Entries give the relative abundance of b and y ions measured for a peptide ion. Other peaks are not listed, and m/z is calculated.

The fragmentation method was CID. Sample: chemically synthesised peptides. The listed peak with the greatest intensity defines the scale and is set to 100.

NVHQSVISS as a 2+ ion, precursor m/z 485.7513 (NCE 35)
[193.082, 35%] y2, [214.119, 2%] b2, [306.166, 13%] y3, [333.172, 2%] b6++, [351.178, 1%] b3, [389.714, 9%] b7++,
[428.730, 2%] y8++, [433.230, 81%] b8++, [479.236, 2%] b4, [566.268, 3%] b5, [620.325, 1%] y6, [665.337, 31%] b6,
[757.384, 4%] y7, [778.421, 100%] b7, [865.453, 6%] b8

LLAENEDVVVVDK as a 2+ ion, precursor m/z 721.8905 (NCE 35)
[227.175, 12%] b2, [262.140, 16%] y2, [298.213, 9%] b3, [329.710, 1%] y6++, [361.208, 29%] y3, [387.224, 2%] y7++,
[427.255, 11%] b4, [451.745, 4%] y8++, [460.277, 38%] y4, [508.767, 6%] y9++, [541.298, 10%] b5, [559.345, 30%] y5,
[573.288, 5%] y10++, [608.806, 41%] y11++, [658.413, 25%] y6, [665.348, 59%] y12++, [670.341, 17%] b6, [773.440, 41%] y7,
[785.368, 11%] b7, [884.436, 17%] b8, [902.483, 28%] y8, [983.504, 22%] b9, [1016.526, 59%] y9, [1082.573, 22%] b10,
[1145.568, 35%] y10, [1181.641, 13%] b11, [1216.606, 100%] y11, [1296.668, 6%] b12, [1329.690, 2%] y12

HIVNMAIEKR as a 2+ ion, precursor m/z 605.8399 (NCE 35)
[175.119, 2%] y1, [251.150, 25%] b2, [303.214, 16%] y2, [308.692, 3%] y5++, [333.673, 2%] b6++, [350.219, 4%] b3,
[431.234, 2%] y7++, [432.257, 4%] y3, [464.262, 3%] b4, [480.768, 1%] y8++, [537.310, 17%] y9++, [545.341, 5%] y4,
[595.302, 7%] b5, [616.378, 9%] y5, [666.339, 5%] b6, [747.418, 7%] y6, [779.423, 5%] b7, [861.461, 23%] y7,
[908.466, 19%] b8, [960.530, 100%] y8, [1036.561, 7%] b9, [1073.614, 9%] y9

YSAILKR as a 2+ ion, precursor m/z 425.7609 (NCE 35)
[175.119, 16%] y1, [251.103, 23%] b2, [265.195, 5%] y4++, [300.713, 61%] y5++, [303.214, 18%] y2, [322.140, 12%] b3,
[344.229, 57%] y6++, [416.298, 79%] y3, [435.224, 6%] b4, [529.382, 51%] y4, [548.308, 4%] b5, [600.419, 100%] y5,
[676.403, 1%] b6, [687.451, 37%] y6

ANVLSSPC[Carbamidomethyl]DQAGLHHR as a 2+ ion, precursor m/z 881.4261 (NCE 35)
[285.156, 8%] b3, [312.178, 12%] y2, [398.240, 3%] b4, [449.237, 17%] y3, [467.236, 1%] y8++, [485.272, 2%] b5,
[547.251, 3%] y9++, [562.321, 8%] y4, [572.304, 7%] b6, [595.778, 14%] y10++, [619.342, 24%] y5, [639.294, 13%] y11++,
[669.357, 1%] b7, [682.810, 23%] y12++, [690.379, 12%] y6, [739.352, 20%] y13++, [788.886, 15%] y14++, [818.438, 69%] y7,
[829.387, 2%] b8, [845.908, 6%] y15++, [933.465, 8%] y8, [944.414, 14%] b9, [1093.496, 6%] y9, [1143.510, 4%] b11,
[1190.548, 100%] y10, [1277.580, 35%] y11, [1313.615, 6%] b13, [1364.612, 47%] y12, [1450.674, 18%] b14, [1477.696, 6%] y13,
[1587.733, 19%] b15

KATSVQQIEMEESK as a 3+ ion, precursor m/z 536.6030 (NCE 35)
[200.139, 2%] b2, [234.145, 6%] y2, [246.619, 1%] y4++, [301.187, 3%] b3, [308.177, 13%] b6++, [312.139, 3%] y5++,
[363.187, 13%] y3, [372.206, 29%] b7++, [376.660, 6%] y6++, [388.219, 2%] b4, [428.748, 63%] b8++, [433.202, 17%] y7++,
[487.287, 26%] b5, [492.230, 15%] y4, [493.269, 43%] b9++, [497.232, 16%] y8++, [558.790, 10%] b10++, [561.261, 13%] y9++,
[610.795, 2%] y10++, [615.346, 18%] b6, [623.271, 47%] y5, [654.311, 3%] y11++, [687.832, 6%] b12++, [704.835, 2%] y12++,
[731.348, 7%] b13++, [740.353, 3%] y13++, [743.405, 30%] b7, [752.313, 100%] y6, [856.489, 8%] b8, [865.397, 24%] y7,
[985.531, 2%] b9, [993.456, 10%] y8

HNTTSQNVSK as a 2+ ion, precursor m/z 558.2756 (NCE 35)
[234.145, 4%] y2, [252.109, 6%] b2, [335.151, 4%] b6++, [353.157, 4%] b3, [447.256, 4%] y4, [454.204, 4%] b4,
[489.746, 4%] y9++, [541.237, 100%] b5, [763.394, 17%] y7, [783.338, 8%] b7, [864.442, 40%] y8, [882.406, 4%] b8,
[969.438, 6%] b9, [978.485, 17%] y9